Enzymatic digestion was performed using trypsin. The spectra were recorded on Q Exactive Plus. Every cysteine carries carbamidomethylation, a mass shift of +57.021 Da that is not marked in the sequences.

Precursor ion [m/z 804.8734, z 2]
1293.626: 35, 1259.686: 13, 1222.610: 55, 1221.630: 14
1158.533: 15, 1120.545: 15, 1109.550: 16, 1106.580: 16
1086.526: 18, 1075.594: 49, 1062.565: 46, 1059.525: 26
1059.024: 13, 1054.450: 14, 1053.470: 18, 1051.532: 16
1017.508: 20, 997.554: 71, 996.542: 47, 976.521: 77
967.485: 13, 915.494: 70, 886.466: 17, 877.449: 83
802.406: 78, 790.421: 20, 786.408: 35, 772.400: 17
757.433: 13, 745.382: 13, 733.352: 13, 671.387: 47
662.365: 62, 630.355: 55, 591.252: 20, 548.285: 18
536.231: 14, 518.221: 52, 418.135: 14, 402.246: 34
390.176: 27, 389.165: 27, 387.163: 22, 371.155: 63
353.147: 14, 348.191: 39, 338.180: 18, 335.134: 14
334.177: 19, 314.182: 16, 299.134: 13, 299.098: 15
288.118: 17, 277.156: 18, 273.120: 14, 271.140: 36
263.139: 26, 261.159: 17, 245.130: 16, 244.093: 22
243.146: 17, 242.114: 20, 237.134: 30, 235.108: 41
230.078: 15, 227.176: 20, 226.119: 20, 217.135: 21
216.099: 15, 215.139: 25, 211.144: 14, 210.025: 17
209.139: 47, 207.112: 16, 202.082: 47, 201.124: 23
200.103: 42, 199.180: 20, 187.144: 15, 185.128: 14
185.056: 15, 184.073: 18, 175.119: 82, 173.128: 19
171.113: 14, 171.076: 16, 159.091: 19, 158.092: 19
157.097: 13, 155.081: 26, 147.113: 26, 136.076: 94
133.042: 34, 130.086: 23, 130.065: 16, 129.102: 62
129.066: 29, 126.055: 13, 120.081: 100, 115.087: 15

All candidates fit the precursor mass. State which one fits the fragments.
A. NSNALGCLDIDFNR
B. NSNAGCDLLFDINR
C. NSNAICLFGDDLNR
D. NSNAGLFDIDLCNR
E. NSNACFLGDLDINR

Best fit: E
Compare the matched b and y ions: 5 for A, 6 for B, 6 for C, 5 for D and 10 for E.

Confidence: 99%
Assignments:
ion	m/z
Imm-F	120.081
Imm-C(cam)	133.042
y1-NH3	158.092
y1	175.119
b2-H2O	184.073
b2-NH3	185.056
b2	202.082
internal SNA	273.120
b3-NH3	299.098
b4	387.163
y3	402.246
y5	630.355
y6	745.382
y7	802.406
y8	915.494
y9	1062.565
y11	1293.626